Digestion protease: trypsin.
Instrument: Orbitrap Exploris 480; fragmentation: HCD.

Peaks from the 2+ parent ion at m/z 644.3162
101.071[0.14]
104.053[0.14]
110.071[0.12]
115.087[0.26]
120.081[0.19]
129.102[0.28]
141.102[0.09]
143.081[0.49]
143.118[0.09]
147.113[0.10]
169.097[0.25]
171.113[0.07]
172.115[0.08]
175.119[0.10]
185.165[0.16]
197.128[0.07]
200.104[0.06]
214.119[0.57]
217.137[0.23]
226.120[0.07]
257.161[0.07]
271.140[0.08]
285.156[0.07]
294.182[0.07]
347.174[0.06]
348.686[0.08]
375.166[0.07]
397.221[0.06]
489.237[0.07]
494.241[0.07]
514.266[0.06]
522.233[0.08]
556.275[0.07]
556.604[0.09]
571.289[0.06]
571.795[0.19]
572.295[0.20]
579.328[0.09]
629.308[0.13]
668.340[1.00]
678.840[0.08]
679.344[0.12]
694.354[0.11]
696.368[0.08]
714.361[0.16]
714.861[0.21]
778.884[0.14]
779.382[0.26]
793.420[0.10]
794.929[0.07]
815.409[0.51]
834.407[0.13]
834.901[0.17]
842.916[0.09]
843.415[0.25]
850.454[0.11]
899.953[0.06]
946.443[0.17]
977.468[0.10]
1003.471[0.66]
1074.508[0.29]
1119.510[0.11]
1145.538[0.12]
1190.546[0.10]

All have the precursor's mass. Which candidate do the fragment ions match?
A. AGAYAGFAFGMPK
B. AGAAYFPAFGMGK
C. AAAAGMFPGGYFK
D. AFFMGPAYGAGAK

Option C, AAAAGMFPGGYFK.

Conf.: firm, 99%
Annotation: 104.053 = imm. M | 115.087 = a2 | 120.081 = imm. F | 129.102 = y1-H2O | 143.081 = b2 | 147.113 = y1 | 200.104 = AAG internal | 214.119 = b3 | 257.161 = a4 | 271.140 = AAAG internal | 285.156 = b4 | 294.182 = y2 | 375.166 = PGGY internal | 514.266 = y4 | 522.233 = PGGYF internal | 571.289 = y5 | 668.340 = y6 | 815.409 = y7 | 946.443 = y8 | 1003.471 = y9 | 1074.508 = y10 | 1145.538 = y11